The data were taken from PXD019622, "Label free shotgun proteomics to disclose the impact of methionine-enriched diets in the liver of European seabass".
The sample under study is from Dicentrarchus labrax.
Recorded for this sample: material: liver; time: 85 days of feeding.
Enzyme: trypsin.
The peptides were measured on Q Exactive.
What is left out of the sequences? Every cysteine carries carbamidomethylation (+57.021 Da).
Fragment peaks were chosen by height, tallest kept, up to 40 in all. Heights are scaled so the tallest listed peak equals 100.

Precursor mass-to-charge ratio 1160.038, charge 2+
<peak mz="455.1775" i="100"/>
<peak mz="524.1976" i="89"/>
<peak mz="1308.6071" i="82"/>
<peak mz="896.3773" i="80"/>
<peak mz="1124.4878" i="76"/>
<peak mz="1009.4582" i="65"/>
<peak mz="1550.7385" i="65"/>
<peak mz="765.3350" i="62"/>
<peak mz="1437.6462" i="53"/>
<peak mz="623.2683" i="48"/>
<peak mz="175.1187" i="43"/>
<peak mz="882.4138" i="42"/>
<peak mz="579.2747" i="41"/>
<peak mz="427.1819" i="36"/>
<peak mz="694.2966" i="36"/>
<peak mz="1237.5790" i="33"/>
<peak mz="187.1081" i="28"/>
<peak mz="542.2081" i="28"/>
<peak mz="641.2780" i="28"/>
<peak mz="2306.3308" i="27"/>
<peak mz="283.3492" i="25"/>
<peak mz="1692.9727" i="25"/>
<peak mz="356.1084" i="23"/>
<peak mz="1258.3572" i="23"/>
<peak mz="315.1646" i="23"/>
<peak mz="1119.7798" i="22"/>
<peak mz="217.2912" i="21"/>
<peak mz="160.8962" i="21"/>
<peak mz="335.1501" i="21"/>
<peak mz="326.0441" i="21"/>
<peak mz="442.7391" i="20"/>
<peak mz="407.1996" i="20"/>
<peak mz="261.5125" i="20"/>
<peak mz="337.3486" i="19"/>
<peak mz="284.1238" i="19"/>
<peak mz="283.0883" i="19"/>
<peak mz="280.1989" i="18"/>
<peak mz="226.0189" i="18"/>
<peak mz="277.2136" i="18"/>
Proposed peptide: [-17.0265]-QEDVSVQLEALDIMADMLCR
Confidence: 0.99
Modified residues: cyclisation to pyroglutamate on the N-terminus | Backbone bonds with an ion: 16 of 19 | Species: Dicentrarchus labrax | Measured neutral mass: 2318.061 Da | Residues the ladder does not order: Q1-D3, M17-L18
Assignments: 455.1775 b4, 524.1976 b5-H2O, 1308.6071 y11, 896.3773 y7, 1124.4878 y9, 1009.4582 y8, 1550.7385 y13, 765.3350 y6, 1437.6462 y12, 623.2683 b6-H2O, 175.1187 y1, 882.4138 b8, 579.2747 y4, 427.1819 a4, 694.2966 y5, 1237.5790 y10, 187.1081 internal VS, 542.2081 b5, 641.2780 b6, 356.1084 b3, 315.1646 internal SVQ, 335.1501 y2